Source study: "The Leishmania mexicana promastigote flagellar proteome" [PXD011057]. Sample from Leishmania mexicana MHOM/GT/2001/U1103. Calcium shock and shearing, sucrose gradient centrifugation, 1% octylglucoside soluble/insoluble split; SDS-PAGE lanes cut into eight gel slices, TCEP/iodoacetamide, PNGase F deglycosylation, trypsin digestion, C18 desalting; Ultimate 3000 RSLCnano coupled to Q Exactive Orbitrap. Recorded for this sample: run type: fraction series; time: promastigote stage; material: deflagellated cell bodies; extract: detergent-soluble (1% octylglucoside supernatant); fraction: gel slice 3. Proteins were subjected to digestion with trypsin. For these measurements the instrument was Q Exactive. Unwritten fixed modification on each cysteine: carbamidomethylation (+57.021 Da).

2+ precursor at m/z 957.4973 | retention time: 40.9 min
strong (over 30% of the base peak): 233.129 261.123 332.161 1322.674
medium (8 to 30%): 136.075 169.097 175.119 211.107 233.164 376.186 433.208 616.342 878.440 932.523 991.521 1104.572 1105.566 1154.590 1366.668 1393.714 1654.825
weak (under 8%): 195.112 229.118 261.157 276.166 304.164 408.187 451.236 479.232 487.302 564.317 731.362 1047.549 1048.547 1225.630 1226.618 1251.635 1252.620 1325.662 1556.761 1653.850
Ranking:
1. FLPYAPAYLFDENVVR (confidence 0.99)
Mods: none | Explained intensity: 76% | Backbone bonds with an ion: 12 of 15 | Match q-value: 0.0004 | Protein: Uncharacterized protein (LMXM_08_0420, E9AMC1) | Species: Leishmania mexicana | Observed mass: 1912.980 Da | Order not fixed by the main ion series: F1-L2, N13-V15
Annotated peaks:
- 1322.674: y11
- 261.123: internal PY
- 332.161: internal PYA
- 233.129: internal PY-CO
- 616.342: y5
- 878.440: y7
- 991.521: y8
- 376.186: internal LFD
- 1393.714: y12
- 1154.590: y9
- 233.164: a2
- 175.119: y1
- 169.097: internal AP
- 136.075: Y immonium
- 1556.761: y13
- 1225.630: y10
- 1653.850: y14
- 261.157: b2
- 487.302: y4
- 731.362: y6